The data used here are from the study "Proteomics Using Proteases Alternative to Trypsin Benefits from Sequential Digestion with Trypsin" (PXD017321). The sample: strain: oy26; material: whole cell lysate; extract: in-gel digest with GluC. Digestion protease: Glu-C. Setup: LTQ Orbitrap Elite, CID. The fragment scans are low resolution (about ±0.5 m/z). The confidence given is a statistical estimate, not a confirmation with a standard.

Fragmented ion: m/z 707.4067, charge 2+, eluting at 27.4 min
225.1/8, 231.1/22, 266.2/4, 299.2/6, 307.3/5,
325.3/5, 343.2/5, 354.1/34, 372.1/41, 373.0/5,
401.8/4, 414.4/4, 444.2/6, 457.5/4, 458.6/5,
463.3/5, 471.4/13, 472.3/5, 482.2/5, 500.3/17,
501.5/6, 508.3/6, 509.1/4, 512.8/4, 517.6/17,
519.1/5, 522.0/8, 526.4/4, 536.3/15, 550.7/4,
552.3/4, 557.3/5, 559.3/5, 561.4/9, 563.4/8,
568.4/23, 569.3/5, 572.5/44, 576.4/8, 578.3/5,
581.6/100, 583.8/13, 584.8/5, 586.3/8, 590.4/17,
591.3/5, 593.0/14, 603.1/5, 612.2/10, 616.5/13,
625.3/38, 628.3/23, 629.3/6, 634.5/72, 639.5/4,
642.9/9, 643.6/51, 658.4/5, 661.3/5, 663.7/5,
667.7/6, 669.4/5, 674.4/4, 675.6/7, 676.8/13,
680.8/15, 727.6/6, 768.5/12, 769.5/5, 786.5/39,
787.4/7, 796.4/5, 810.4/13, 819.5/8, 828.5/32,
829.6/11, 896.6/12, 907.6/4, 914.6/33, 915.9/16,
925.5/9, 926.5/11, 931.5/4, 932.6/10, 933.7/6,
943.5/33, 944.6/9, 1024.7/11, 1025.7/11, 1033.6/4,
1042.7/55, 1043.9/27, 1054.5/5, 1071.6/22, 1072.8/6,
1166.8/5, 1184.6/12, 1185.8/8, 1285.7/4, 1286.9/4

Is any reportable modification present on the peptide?
No, nothing to report.

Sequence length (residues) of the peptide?
12 amino acid residues.

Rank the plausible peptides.
KTIKDTVKKHSE
Confidence: near certain, 99%

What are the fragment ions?
1042.7 b9
643.6 y11++
372.1 y3
786.5 b7
943.5 y8
914.6 b8
828.5 y7
1043.9 b9 13C
568.4 b5-H2O
628.3 y5
1071.6 y9
590.4 b10++
500.3 y4
536.3 y9++
593.0 y10++
471.4 b4
1184.6 y10
768.5 b7-H2O
896.6 b8-H2O
1025.7 b9-NH3
829.6 y7 13C
926.5 y8-NH3
1024.7 b9-H2O
925.5 y8-H2O
944.6 y8 13C
522.0 b9++
586.3 b5
787.4 b7 13C
501.5 y4 13C
629.3 y5 13C
482.2 y4-H2O
1054.5 y9-NH3
373.0 y3 13C
325.3 b3-H2O
669.4 b6-H2O
1285.7 y11

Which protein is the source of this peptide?
Heat shock protein 90 homolog (swo1, P41887), residues 189 to 200.

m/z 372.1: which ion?
That's y3 at m/z 372.1, in other words the last 3 residues (HSE), charge 1+.

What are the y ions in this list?
y3, y4, y5, y7, y8, y9, y10 and y11.

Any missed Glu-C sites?
None were missed.